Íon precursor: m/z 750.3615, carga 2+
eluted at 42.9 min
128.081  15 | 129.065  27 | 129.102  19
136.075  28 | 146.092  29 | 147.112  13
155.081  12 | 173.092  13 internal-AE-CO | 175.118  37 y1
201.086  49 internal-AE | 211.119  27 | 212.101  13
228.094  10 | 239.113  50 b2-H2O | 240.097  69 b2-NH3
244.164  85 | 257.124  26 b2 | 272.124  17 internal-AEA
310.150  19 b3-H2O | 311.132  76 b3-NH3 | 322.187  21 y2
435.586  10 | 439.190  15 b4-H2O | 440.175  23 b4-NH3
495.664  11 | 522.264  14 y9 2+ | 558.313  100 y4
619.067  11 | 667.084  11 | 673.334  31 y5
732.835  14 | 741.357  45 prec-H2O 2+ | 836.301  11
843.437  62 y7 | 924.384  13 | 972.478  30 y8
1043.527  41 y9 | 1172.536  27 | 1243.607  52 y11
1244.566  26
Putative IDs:
1. QQAEAEGLDHVFR (0.99)
Molecular formula: C64H98N20O22; Theoretical neutral mass: 1498.7165 Da; Share of listed intensity explained: 66%; Bonds covered: 8 of 12; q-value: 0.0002; Protein match: 3-isopropylmalate dehydratase large subunit (leuC, A0A0K2GK01); Location: 385-397; Taxon: Nitrospira moscoviensis; Observed mass: 1498.708 Da

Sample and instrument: The sample comes from Nitrospira moscoviensis. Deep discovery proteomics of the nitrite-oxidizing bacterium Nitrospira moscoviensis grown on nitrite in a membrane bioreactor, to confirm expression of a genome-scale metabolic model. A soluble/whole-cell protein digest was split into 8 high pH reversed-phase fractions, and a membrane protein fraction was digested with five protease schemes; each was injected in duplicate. Sample details: run type: fraction series; strain: M-1; genome: NZ_CP011801.1; material: cells; medium: NOB mineral salts medium with nitrite; setting: membrane bioreactor, steady state; extract: soluble protein fraction, high pH reversed-phase fractionated; fraction: high pH fraction 2. Proteins were digested with trypsin. Acquisition instrument: Q Exactive.